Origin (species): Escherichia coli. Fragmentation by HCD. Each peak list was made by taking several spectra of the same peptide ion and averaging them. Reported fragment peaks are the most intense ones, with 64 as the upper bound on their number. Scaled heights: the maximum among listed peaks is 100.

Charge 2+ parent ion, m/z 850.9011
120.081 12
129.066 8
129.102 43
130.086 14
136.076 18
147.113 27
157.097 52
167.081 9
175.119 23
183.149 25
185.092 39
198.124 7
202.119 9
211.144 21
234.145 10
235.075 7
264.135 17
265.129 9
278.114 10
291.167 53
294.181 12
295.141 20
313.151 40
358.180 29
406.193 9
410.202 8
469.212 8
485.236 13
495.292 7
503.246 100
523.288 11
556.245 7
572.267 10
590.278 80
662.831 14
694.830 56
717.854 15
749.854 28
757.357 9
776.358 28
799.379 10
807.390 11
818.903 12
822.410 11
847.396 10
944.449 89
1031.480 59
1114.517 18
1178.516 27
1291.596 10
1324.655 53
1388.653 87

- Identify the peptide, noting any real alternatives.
  SPQPLM(ox)SPAWSPDGSK
Confidence in the match: very high

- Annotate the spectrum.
  y1-H2O = 129.102; y1-NH3 = 130.086; y1 = 147.113; a2 = 157.097; b2-H2O = 167.081; int. PL-CO = 183.149; b2 = 185.092; int. PL = 211.144; y2 = 234.145; int. M(ox)S = 235.075; y3 = 291.167; b3-H2O = 295.141; b3 = 313.151; int. PLM(ox) = 358.180; y4 = 406.193; b4 = 410.202; y5-H2O = 485.236; a5 = 495.292; y5 = 503.246; b5 = 523.288; y6-H2O = 572.267; y6 = 590.278; y13-CH4SO^2 = 662.831; y13^2 = 694.830; y14-H2O^2 = 749.854; b7 = 757.357; y7 = 776.358; y15^2 = 807.390; parent-CH4SO^2 = 818.903; y8 = 847.396; y9 = 944.449; y10 = 1031.480; y11-CH4SO = 1114.517; y11 = 1178.516; y12 = 1291.596; y13-CH4SO = 1324.655; y13 = 1388.653

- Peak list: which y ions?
  y1, y2, y3, y4, y5, y6, y7, y8, y9, y10, y11, y12, y13 and y15.

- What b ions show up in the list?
  b2, b3, b4, b5 and b7.

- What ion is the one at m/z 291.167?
  The ion at m/z 291.167 is y3, corresponding to the last 3 residues (GSK), charge 1+.

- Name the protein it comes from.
  Tol-Pal system protein TolB (tolB, P0A855), residues 198 to 213.